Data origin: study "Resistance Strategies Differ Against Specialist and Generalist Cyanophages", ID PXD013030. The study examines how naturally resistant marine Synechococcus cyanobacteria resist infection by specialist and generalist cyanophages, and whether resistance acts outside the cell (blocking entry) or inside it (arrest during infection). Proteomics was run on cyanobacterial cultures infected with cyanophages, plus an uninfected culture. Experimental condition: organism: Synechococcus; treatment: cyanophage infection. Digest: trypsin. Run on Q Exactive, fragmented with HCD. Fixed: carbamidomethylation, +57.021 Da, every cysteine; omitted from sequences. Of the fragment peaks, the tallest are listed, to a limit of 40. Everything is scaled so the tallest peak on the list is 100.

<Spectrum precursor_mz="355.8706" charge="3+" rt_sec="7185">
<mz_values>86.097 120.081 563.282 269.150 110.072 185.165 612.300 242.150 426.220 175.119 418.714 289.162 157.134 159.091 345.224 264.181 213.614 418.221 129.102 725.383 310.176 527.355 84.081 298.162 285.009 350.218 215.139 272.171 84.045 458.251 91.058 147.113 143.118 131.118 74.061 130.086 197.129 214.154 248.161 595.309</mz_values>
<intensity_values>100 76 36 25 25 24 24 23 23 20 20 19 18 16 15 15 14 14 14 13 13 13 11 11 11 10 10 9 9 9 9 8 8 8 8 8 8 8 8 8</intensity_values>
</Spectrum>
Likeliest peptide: VLQIWHGGR
Posterior probability: 0.99
Mods: none; Formula: C49H76N16O11; Theoretical neutral mass: 1064.5879 Da; Precursor mass error: +1.9 ppm; Bonds covered: 5 of 8; Residues whose order the peaks leave open: V1-Q3
Peak labels:
ion	m/z
y_1	175.119
y_3	289.162
y_4	426.220
y_4 2+	213.614
y_5	612.300
y_6	725.383
y_7-NH3 2+	418.714
a_2	185.165
int. LQ-CO	214.154
int. LQ	242.150
immonium Q-NH3	84.045
immonium L/I	86.097
immonium H	110.072
immonium W	159.091